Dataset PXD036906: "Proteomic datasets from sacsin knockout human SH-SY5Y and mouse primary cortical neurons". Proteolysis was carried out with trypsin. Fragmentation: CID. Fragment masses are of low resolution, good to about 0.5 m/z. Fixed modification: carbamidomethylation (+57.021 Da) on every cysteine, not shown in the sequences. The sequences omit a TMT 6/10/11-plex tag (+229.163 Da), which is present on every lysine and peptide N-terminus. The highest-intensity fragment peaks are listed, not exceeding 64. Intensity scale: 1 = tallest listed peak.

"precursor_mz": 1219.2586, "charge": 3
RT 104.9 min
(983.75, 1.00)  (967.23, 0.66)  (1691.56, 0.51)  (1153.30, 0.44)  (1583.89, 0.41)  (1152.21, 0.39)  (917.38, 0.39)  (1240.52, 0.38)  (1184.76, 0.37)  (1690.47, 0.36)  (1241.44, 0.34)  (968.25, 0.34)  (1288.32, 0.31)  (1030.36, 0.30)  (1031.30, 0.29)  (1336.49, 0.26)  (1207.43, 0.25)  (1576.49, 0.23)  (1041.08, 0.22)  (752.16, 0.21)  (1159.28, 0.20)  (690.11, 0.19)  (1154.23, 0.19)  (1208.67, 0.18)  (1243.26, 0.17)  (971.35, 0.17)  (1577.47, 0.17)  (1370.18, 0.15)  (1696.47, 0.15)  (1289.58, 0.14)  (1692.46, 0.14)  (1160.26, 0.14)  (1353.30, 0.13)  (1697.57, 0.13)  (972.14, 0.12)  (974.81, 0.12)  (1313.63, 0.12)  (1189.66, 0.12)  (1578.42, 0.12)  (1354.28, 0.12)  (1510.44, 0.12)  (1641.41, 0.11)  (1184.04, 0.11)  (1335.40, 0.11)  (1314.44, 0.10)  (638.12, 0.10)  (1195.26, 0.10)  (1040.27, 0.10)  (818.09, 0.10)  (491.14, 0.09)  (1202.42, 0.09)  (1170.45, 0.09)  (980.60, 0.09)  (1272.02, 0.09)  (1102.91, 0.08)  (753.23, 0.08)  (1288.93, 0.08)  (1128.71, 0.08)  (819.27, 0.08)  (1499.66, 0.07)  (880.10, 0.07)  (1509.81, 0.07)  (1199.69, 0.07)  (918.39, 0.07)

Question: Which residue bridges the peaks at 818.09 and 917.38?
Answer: Between the peaks lies a gap of 99.29, matching valine (V), for which the residue mass is 99.07.

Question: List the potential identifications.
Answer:
- MESIQVLEECQNPTADEVLSWSQNFDK [99%]

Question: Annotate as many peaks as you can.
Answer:
| m/z | ion |
|---|---|
| 491.14 | y2 |
| 638.12 | y3 |
| 690.11 | b4 |
| 752.16 | y4 |
| 753.23 | y4 iso1 |
| 818.09 | b5 |
| 880.10 | y5 |
| 917.38 | b6 |
| 918.39 | b6 iso1 |
| 967.23 | y6 |
| 968.25 | y6 iso1 |
| 971.35 | b15-H2O 2+ |
| 980.60 | b15 2+ |
| 983.75 | y15 2+ |
| 1030.36 | b7 |
| 1040.27 | y16 2+ |
| 1152.21 | b18 2+ |
| 1153.30 | y7 |
| 1154.23 | y7 iso1 |
| 1159.28 | b8 |
| 1160.26 | b8 iso1 |
| 1184.76 | y18 2+ |
| 1240.52 | y8 |
| 1241.44 | y8 iso1 |
| 1288.32 | b9 |
| 1313.63 | y20 2+ |
| 1335.40 | y9-H2O |
| 1370.18 | y21 2+ |
| 1509.81 | b24 2+ |
| 1576.49 | b11 |
| 1577.47 | b11 iso1 |
| 1583.89 | y25 2+ |
| 1690.47 | b12 |
| 1696.47 | y12 |
| 1697.57 | y12 iso1 |

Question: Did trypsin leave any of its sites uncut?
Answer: None.